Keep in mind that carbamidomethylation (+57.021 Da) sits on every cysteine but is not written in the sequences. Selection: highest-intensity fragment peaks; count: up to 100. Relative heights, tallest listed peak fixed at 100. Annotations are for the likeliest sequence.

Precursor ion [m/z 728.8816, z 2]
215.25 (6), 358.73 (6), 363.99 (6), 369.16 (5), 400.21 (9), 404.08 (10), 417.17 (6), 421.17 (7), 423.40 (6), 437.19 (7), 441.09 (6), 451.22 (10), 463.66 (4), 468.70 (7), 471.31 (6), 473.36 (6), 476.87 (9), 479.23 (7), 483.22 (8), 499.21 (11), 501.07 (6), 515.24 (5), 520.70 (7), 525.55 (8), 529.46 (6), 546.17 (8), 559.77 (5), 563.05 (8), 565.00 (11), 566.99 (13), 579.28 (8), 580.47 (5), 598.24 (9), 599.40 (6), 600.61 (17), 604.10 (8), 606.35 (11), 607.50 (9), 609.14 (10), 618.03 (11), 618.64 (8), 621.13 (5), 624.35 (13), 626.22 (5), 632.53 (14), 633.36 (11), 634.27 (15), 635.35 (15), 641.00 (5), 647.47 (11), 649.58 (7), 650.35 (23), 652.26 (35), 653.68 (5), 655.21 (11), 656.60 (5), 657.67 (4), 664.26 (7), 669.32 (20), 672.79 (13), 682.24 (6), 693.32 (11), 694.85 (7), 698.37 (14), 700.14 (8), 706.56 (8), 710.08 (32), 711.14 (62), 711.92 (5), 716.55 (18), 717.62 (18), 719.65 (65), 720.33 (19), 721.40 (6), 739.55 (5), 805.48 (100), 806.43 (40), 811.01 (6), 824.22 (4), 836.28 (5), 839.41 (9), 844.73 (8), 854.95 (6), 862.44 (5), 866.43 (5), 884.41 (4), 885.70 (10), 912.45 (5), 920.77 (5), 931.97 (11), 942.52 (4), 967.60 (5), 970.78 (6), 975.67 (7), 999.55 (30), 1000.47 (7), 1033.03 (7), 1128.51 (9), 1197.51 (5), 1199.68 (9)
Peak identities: 421.17 y3 | 515.24 b6 | 565.00 y10^2 | 600.61 y11^2 | 634.27 b7-H2O | 652.26 b7 | 693.32 y13^2 | 719.65 parent-H2O^2 | 805.48 y7 | 806.43 y7 M+1 | 942.52 y8 | 999.55 y9 | 1000.47 y9 M+1 | 1128.51 y10 | 1199.68 y11
Proposed peptide: ASVAEGHPTSVFVR
Probability correct: 99%
Other contenders: none
Mods: none | Elemental formula: C64H101N19O20 | Monoisotopic mass: 1455.7470 Da | Precursor error: +1.1 ppm | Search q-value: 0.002 | From protein: NmrA-like domain-containing protein (KP509_04G089500, A0A8T2V2S5) | Position in protein: 23-36 | Organism: Ceratopteris richardii | Observed mass: 1455.749 Da

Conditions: The sample comes from Ceratopteris richardii. Sample details: run type: fraction series; material: frond extract; extract: native extract, size exclusion chromatography. Protease used: trypsin. The data come from Orbitrap Fusion. Fragments were measured at unit resolution, so match them within 0.5 m/z.